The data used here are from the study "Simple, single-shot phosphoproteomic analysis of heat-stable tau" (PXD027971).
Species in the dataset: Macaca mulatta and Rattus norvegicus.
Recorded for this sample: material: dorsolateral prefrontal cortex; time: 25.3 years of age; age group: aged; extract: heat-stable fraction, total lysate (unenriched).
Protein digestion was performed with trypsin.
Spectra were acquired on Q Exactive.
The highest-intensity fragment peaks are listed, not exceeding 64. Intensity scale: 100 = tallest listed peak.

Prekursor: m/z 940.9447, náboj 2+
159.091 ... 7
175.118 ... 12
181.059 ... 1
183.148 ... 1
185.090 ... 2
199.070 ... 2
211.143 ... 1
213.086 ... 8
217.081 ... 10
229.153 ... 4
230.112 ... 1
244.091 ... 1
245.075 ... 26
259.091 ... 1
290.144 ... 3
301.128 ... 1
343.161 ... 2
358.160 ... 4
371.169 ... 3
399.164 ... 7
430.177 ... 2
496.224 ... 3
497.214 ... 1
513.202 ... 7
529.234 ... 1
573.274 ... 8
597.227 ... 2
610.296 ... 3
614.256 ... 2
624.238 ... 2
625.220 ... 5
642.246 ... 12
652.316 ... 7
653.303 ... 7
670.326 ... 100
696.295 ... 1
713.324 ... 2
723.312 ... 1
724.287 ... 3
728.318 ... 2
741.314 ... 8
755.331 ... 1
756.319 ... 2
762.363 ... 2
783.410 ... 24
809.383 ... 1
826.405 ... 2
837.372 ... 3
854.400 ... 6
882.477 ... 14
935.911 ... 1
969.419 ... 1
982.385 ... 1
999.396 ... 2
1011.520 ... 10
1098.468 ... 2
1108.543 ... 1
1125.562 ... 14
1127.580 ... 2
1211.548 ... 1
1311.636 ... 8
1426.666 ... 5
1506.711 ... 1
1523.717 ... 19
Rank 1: DELPDWNEVLPPWDR
Estimated confidence: 99%
Modified residues: none
Elemental formula: C86H121N21O27
Monoisotopic mass: 1879.8741 Da
Matched intensity: 85%
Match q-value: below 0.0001
Stretches of unproven order: D1-E2, P12-W13
Ions assigned:
159.091 ... 7 W immonium
175.118 ... 12 y1
181.059 ... 1 n/a
183.148 ... 1 LP-CO internal
185.090 ... 2 PD-CO internal
199.070 ... 2 n/a
211.143 ... 1 LP internal
213.086 ... 8 PD internal
217.081 ... 10 a2
229.153 ... 4 n/a
230.112 ... 1 n/a
244.091 ... 1 NE internal
245.075 ... 26 b2
259.091 ... 1 n/a
290.144 ... 3 y2
301.128 ... 1 WN internal
343.161 ... 2 NEV internal
358.160 ... 4 b3
371.169 ... 3 n/a
399.164 ... 7 PDW internal
430.177 ... 2 n/a
496.224 ... 3 n/a
497.214 ... 1 n/a
513.202 ... 7 PDWN internal
529.234 ... 1 WNEV internal
573.274 ... 8 y4
597.227 ... 2 n/a
610.296 ... 3 n/a
614.256 ... 2 n/a
624.238 ... 2 n/a
625.220 ... 5 n/a
642.246 ... 12 PDWNE internal
652.316 ... 7 y5-H2O
653.303 ... 7 y5-NH3
670.326 ... 100 y5
696.295 ... 1 n/a
713.324 ... 2 n/a
723.312 ... 1 n/a
724.287 ... 3 n/a
728.318 ... 2 a6
741.314 ... 8 PDWNEV internal
755.331 ... 1 n/a
756.319 ... 2 b6
762.363 ... 2 y12++
783.410 ... 24 y6
809.383 ... 1 n/a
826.405 ... 2 n/a
837.372 ... 3 n/a
854.400 ... 6 n/a
882.477 ... 14 y7
935.911 ... 1 n/a
969.419 ... 1 n/a
982.385 ... 1 n/a
999.396 ... 2 b8
1011.520 ... 10 y8
1098.468 ... 2 b9
1108.543 ... 1 y9-NH3
1125.562 ... 14 y9
1127.580 ... 2 n/a
1211.548 ... 1 b10
1311.636 ... 8 y10
1426.666 ... 5 y11
1506.711 ... 1 n/a
1523.717 ... 19 y12